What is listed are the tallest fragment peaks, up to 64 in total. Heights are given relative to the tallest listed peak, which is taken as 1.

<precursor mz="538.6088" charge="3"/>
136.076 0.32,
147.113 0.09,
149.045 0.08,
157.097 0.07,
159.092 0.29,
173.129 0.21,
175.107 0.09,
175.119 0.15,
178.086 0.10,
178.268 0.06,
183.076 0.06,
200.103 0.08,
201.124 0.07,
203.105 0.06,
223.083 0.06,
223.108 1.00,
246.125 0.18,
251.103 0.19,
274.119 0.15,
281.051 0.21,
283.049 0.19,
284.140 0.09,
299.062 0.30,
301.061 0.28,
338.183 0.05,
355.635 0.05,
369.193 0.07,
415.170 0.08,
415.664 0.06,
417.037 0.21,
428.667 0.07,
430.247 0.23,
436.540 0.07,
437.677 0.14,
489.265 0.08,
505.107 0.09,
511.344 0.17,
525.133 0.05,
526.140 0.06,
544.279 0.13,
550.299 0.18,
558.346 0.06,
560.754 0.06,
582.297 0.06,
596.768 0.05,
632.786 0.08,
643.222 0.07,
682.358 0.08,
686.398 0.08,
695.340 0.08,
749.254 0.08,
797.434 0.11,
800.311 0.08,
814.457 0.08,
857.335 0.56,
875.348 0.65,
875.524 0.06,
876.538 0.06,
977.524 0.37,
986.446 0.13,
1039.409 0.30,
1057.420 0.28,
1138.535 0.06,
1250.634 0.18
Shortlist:
1. SYLSWYQQKPWK (almost certain)
Monoisotopic mass: 1612.8038 Da
Share of listed intensity explained: 33%
Backbone bonds with an ion: 9 of 11
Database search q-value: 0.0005
Neutral mass: 1612.805 Da
Explained peaks:
136.076 0.32 Y immonium,
147.113 0.09 y1,
149.045 0.08 n/a,
157.097 0.07 n/a,
159.092 0.29 W immonium,
173.129 0.21 n/a,
175.107 0.09 n/a,
175.119 0.15 n/a,
178.086 0.10 n/a,
178.268 0.06 n/a,
183.076 0.06 n/a,
200.103 0.08 n/a,
201.124 0.07 n/a,
203.105 0.06 n/a,
223.083 0.06 n/a,
223.108 1.00 a2,
246.125 0.18 n/a,
251.103 0.19 b2,
274.119 0.15 n/a,
281.051 0.21 n/a,
283.049 0.19 n/a,
284.140 0.09 n/a,
299.062 0.30 n/a,
301.061 0.28 n/a,
338.183 0.05 n/a,
355.635 0.05 n/a,
369.193 0.07 n/a,
415.170 0.08 n/a,
415.664 0.06 n/a,
417.037 0.21 n/a,
428.667 0.07 n/a,
430.247 0.23 y3,
436.540 0.07 n/a,
437.677 0.14 n/a,
489.265 0.08 y7^2+,
505.107 0.09 n/a,
511.344 0.17 n/a,
525.133 0.05 n/a,
526.140 0.06 n/a,
544.279 0.13 n/a,
550.299 0.18 n/a,
558.346 0.06 y4,
560.754 0.06 n/a,
582.297 0.06 y8^2+,
596.768 0.05 n/a,
632.786 0.08 n/a,
643.222 0.07 n/a,
682.358 0.08 y10^2+,
686.398 0.08 y5,
695.340 0.08 n/a,
749.254 0.08 n/a,
797.434 0.11 y6-NH3,
800.311 0.08 n/a,
814.457 0.08 y6,
857.335 0.56 n/a,
875.348 0.65 n/a,
875.524 0.06 n/a,
876.538 0.06 n/a,
977.524 0.37 y7,
986.446 0.13 n/a,
1039.409 0.30 n/a,
1057.420 0.28 n/a,
1138.535 0.06 n/a,
1250.634 0.18 y9

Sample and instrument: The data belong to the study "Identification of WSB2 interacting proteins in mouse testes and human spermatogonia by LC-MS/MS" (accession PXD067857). The study's record names Homo sapiens and Mus musculus. Experimental condition: material: testis lysate; treatment: control IgG pull-down. The protein sample was treated with trypsin for digestion. Acquisition instrument: Orbitrap Fusion Lumos. Peaks come from MaxQuant's processed lists, in which most multiply charged fragments are given as 1+.